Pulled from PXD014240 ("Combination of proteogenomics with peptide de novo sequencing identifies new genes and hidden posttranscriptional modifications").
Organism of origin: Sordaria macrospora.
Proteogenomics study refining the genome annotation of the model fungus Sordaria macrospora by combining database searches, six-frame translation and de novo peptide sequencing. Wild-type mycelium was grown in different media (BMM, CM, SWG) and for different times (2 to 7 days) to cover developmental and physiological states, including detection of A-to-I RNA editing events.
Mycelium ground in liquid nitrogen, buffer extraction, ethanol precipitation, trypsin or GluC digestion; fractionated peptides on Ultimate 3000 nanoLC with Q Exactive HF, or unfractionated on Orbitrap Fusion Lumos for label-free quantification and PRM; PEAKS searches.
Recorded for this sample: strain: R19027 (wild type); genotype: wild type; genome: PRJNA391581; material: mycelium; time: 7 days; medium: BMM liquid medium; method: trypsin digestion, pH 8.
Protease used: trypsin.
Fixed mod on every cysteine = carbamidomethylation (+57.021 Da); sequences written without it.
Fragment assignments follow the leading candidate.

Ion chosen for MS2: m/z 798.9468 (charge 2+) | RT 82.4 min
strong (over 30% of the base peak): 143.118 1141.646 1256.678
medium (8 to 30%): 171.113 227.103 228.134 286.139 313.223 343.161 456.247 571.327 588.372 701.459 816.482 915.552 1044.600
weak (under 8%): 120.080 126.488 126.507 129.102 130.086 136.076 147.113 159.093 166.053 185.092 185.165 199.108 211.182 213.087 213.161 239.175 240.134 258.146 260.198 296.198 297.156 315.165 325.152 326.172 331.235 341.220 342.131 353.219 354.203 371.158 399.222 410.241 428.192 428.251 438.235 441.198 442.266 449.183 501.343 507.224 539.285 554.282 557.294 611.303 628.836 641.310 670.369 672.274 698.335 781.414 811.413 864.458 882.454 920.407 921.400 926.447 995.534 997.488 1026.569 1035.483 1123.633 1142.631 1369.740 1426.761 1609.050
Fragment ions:
147.113,y1 +K
260.198,y2 +L
331.235,y3 +A
501.343,y5 +GI
588.372,y6 +S
701.459,y7 +L
816.482,y8 +D
915.552,y9 +V
1044.600,y10 +E
1141.646,y11 +P
571.327,y11^2
1256.678,y12 +D
628.836,y12^2
1369.740,y13 +L
1426.761,y14 +G
171.113,b2 +GI
228.134,b3 +G
341.220,b4 +L
456.247,b5 +D
781.414,b8 +PEV
129.102,y1-H2O
130.086,y1-NH3
313.223,y3-H2O
1026.569,y10-H2O
1123.633,y11-H2O
438.235,b5-H2O
143.118,a2
428.251,a5
185.092,internal DP-CO
199.108,internal PE-CO
213.087,internal DP
227.103,internal PE
240.134,internal LSG-H2O
258.146,internal LSG
286.139,internal GLD
326.172,internal LDP
342.131,internal DPE
399.222,internal IGLD
441.198,internal DPEV
554.282,internal PEVDL
Potential peptides: {"GIGLDPEVDLSGIALK": "99%"}
Mods: none; Calculated monoisotopic mass: 1595.8770 Da; Precursor mass error: +1.3 ppm; Share of listed intensity explained: 82%; Protein: Peroxisomal ATPase PEX6 (SMACR_01643, A0A8S9A059); Species: Sordaria macrospora; Precursor neutral mass: 1595.879 Da; Residues the ladder does not order: G1-I2, G12-I13